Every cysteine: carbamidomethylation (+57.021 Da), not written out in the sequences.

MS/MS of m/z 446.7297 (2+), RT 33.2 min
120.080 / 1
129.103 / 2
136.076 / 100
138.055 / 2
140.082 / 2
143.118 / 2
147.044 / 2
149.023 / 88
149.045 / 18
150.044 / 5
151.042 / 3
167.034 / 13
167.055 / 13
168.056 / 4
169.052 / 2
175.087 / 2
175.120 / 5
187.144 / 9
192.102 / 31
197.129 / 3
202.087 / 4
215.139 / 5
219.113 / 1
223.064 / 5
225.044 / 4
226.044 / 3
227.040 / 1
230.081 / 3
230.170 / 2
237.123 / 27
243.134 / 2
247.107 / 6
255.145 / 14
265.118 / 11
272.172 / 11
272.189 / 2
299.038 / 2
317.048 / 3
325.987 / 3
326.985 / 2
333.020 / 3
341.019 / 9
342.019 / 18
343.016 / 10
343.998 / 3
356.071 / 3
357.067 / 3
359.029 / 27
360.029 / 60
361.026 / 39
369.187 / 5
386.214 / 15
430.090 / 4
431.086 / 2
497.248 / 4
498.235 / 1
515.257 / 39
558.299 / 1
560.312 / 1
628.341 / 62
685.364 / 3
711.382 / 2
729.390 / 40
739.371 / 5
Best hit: YTIENPR (confidence 99%)
Chemical formula: C39H61N11O13
Precursor error: -0.2 ppm
Explained intensity: 47%
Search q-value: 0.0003
Source protein: Staphylococcal nuclease domain-containing protein 1 (SND1, Q7KZF4)
Observed mass: 891.445 Da
Identified fragments: {"175.120": "y1 +R", "272.172": "y2 +P", "386.214": "y3 +N", "515.257": "y4 +E", "628.341": "y5 +I", "729.390": "y6 +T", "265.118": "b2 +YT", "255.145": "y2-NH3", "369.187": "y3-NH3", "497.248": "y4-H2O", "498.235": "y4-NH3", "711.382": "y6-H2O", "247.107": "b2-H2O", "237.123": "a2", "187.144": "int. TI-CO", "197.129": "int. TI-H2O", "215.139": "int. TI", "243.134": "int. IE", "136.076": "imm Y"}

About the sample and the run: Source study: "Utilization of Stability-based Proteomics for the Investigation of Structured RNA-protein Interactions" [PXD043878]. The biological material was derived from Homo sapiens. Conditions of this sample: strain: LNCaP; material: nuclear lysate. Digest: trypsin. The spectra come from Orbitrap Exploris 480, and fragmentation was by HCD.